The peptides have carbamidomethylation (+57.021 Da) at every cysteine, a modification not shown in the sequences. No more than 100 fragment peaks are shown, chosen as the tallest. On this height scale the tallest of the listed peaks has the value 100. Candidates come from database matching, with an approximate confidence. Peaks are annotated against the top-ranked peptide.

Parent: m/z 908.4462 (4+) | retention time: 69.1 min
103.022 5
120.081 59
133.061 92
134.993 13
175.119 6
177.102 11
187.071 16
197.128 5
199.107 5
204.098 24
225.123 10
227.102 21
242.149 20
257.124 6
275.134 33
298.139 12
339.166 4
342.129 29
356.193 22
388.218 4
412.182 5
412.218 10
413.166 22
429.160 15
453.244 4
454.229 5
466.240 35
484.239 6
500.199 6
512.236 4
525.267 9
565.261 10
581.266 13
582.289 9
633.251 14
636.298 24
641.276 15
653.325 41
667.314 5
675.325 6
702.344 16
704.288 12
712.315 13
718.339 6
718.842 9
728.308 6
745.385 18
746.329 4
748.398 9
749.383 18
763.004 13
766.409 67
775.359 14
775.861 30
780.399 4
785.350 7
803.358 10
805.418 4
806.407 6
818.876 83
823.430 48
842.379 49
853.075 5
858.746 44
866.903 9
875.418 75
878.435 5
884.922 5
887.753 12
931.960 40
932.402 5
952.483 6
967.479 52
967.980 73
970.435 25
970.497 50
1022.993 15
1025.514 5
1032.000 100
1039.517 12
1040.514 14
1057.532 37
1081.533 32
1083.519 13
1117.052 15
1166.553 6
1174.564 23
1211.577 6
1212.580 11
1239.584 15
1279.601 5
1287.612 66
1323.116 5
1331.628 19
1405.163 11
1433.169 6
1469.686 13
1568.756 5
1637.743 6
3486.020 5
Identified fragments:
175.12 y1
466.24 y4
581.27 y5
785.35 y7
842.38 y8
970.44 y9
1083.52 y10
1211.58 y11
718.34 y13(2+)
775.36 y14(2+)
818.88 y15(2+)
875.42 y16(2+)
931.96 y17(2+)
967.48 y18(2+)
1032.00 y19(2+)
1081.53 y20(2+)
1117.05 y21(2+)
1174.56 y22(2+)
1287.61 y24(2+)
858.75 y24(3+)
887.75 y25(3+)
1433.17 y27(2+)
242.15 b2
356.19 b3
453.24 b4
582.29 b5
653.33 b6
766.41 b7
823.43 b8
970.50 b9
1057.53 b10
1469.69 b14
1568.76 b15
866.90 y16-NH3(2+)
1022.99 y19-H2O(2+)
225.12 b2-NH3
339.17 b3-NH3
565.26 b5-NH3
636.30 b6-NH3
748.40 b7-H2O
749.38 b7-NH3
805.42 b8-H2O
806.41 b8-NH3
952.48 b9-H2O
1039.52 b10-H2O
187.07 int DA
199.11 int PE-CO
227.10 int PE
298.14 int PEA
342.13 int PED
412.18 int NPEA
413.17 int PEDA
429.16 int SPED
454.23 int LNPE
512.24 int PEDAV
641.28 int PEDAVE
120.08 immonium F
718.84 y13(2+) M+1
967.98 y18(2+) M+1
1040.51 b10-H2O M+1
Interpretation: QLNPEALGFSPEDAVEALISNSHQLQGGFDGYAR (99%)
PTMs: none
Calculated monoisotopic mass: 3629.7387 Da
Bond coverage: 27 of 33
Taxon: Homo sapiens
Observed mass: 3629.756 Da

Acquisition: The sample derives from Homo sapiens. The study maps SUMOylation sites across the human proteome with a K0-SUMO enrichment strategy and examines co-modification with phosphorylation. U2OS cells were analysed in four replicates under control conditions and, as indicated by the CI label, after inhibition of cyclin-dependent kinases. Each sample was measured unfractionated and as seven fractions. Fragmentation technique: HCD.